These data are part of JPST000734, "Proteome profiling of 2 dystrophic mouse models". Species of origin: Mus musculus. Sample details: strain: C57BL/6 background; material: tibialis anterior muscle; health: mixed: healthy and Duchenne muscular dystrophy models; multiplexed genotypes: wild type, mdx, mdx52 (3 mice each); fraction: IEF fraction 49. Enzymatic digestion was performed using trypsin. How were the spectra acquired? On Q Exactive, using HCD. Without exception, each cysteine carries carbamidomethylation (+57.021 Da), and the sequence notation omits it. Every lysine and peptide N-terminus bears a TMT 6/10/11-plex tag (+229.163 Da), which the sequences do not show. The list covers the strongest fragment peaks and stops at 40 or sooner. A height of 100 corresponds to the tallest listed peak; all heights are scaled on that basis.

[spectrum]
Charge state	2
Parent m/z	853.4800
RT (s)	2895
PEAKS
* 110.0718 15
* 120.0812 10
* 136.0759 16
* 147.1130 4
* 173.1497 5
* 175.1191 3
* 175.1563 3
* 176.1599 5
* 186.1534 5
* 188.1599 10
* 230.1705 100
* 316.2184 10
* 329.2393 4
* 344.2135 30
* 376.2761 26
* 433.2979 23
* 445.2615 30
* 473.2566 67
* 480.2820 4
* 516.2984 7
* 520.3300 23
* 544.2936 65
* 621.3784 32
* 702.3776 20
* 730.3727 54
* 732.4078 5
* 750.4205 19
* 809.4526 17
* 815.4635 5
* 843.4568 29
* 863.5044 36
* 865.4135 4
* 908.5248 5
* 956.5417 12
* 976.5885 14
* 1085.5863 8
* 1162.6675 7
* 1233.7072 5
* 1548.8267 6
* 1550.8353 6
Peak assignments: y1 at 376.2761; y2 at 433.2979; y3 at 520.3300; y4 at 621.3784; y5 at 750.4205; y6 at 863.5044; y7 at 976.5885; y8 at 1162.6675; y9 at 1233.7072; b1 at 344.2135; b2 at 473.2566; b3 at 544.2936; b4 at 730.3727; b5 at 843.4568; b6 at 956.5417; b7 at 1085.5863; y5-18 at 732.4078; y7-17^2 at 480.2820; a1 at 316.2184; a2 at 445.2615; a3 at 516.2984; a4 at 702.3776; a5 at 815.4635; whole tag at 230.1705
Peptide: NEAWILETSGK (0.99)
PTMs: only the fixed ones
Elemental formula: C71[13C]8H126N16[15N]2O23
Organism: Mus musculus
Observed mass: 1704.945 Da
Residues whose order the peaks leave open: none